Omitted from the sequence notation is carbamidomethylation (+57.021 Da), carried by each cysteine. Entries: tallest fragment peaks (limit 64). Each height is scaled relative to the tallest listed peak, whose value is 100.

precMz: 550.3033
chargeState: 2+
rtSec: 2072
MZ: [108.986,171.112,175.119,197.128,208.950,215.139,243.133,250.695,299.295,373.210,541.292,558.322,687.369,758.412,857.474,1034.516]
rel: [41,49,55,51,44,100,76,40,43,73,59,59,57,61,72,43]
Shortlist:
1. ELVAEGKPEK | 99%
Cleavages seen: 5 of 9; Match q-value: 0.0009; Neutral mass: 1098.592 Da
Peak identities:
a2	215.139
b2	243.133
y3	373.210
y8	857.474
y7	758.412
y5	558.322
p-H2O++	541.292
y6	687.369
int(VA)	171.112

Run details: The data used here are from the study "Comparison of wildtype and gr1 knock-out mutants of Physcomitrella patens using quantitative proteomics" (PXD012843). Species sampled: Physcomitrium patens. Recorded for this sample: material: protonema; treatment: high light; time: 1 h; mixed genotypes: wild type background (plastid roGFP2 sensor line) and gr1 knockout. For digestion, trypsin was used. Run on Q Exactive, fragmented with HCD.